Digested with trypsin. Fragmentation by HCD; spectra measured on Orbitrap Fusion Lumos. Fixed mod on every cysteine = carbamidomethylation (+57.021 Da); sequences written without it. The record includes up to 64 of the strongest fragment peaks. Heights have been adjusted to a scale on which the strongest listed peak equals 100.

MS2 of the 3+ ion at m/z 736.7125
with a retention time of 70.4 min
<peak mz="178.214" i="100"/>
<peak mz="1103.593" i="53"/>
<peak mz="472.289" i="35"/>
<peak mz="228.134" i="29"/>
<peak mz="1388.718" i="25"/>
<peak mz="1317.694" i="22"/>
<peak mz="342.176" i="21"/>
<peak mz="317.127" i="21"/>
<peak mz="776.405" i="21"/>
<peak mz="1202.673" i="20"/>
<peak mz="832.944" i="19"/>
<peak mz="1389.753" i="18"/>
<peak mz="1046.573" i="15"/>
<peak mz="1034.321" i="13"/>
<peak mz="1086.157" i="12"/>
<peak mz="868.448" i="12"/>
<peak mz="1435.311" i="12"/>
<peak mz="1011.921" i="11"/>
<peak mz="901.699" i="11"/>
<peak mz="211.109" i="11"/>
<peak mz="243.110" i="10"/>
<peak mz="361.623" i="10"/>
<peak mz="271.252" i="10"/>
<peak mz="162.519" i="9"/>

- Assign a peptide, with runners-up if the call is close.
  {"VQNMALYADVGGK[GG]QFPVTR": "99%"}

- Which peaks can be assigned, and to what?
  1103.593 -> y9; 472.289 -> y4; 228.134 -> b2; 1388.718 -> y12; 1317.694 -> y11; 342.176 -> b3; 317.127 -> int(NMA); 776.405 -> y13²⁺; 1202.673 -> y10; 832.944 -> y14²⁺; 1046.573 -> y8; 868.448 -> y15²⁺; 211.109 -> b2-NH3; 243.110 -> int(QN)

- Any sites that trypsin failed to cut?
  There are none.